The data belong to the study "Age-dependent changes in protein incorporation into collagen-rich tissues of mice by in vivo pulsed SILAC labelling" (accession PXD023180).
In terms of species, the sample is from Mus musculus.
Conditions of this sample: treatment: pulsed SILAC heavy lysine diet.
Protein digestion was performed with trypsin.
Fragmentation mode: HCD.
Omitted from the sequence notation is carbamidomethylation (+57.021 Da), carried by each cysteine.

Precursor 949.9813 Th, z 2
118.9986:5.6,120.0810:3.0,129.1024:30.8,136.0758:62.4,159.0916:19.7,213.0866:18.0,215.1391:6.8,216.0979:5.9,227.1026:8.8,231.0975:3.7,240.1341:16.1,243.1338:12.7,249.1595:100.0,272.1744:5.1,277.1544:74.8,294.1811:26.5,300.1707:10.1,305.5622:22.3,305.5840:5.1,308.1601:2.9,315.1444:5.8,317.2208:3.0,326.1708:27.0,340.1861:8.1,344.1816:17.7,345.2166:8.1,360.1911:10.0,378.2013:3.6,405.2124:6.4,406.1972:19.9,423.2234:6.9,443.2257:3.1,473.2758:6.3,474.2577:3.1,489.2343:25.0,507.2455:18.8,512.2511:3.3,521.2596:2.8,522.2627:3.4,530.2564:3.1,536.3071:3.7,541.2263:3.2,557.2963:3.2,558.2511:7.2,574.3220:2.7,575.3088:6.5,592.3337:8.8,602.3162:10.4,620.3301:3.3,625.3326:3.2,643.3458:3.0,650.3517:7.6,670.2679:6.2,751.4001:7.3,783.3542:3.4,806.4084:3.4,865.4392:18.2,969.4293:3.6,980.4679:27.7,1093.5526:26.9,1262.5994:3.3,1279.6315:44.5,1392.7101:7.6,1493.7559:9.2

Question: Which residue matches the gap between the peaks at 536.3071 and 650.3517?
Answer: Measured gap 114.0446 versus residue mass 114.0429: a match to asparagine (N).

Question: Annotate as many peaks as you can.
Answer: y2 +KF 294.1811, y3 +E 423.2234, y4 +L 536.3071, y5 +N 650.3517, y6 +T 751.4001, y7 +N 865.4392, y8 +D 980.4679, y9 +L 1093.5526, y10 +W 1279.6315, y11 +L 1392.7101, y12 +T 1493.7559, b2 +YL 277.1544, b3 +E 406.1972, b4 +T 507.2455, b5 +L 620.3301, b6 +W 806.4084, y3-H2O 405.2124, y10-NH3 1262.5994, b4-H2O 489.2343, b5-H2O 602.3162, a2 249.1595, a3 378.2013, a5 592.3337, int. ET-H2O 213.0866, int. TL 215.1391, int. NT 216.0979, int. ET 231.0975, int. LE 243.1338, int. LW-CO 272.1744, int. LW 300.1707, int. LET-H2O 326.1708, int. LET 344.1816, int. NTNL 443.2257, imm F 120.0810, imm Y 136.0758, imm W 159.0916

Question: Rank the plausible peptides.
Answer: YLETLWLDNTNLEKF - 0.99

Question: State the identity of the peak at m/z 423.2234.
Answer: The peak at m/z 423.2234 comes from y3, that is, the last 3 residues (EKF), charge 1+.

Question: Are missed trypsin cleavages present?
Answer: 1: after K14.

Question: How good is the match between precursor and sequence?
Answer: The m/z calculates to 949.9804, so the error is +1.0 ppm.

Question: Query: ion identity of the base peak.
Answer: The peak at m/z 249.1595 is the ion a2, which here means the first 2 residues (YL), charge 1+, minus CO.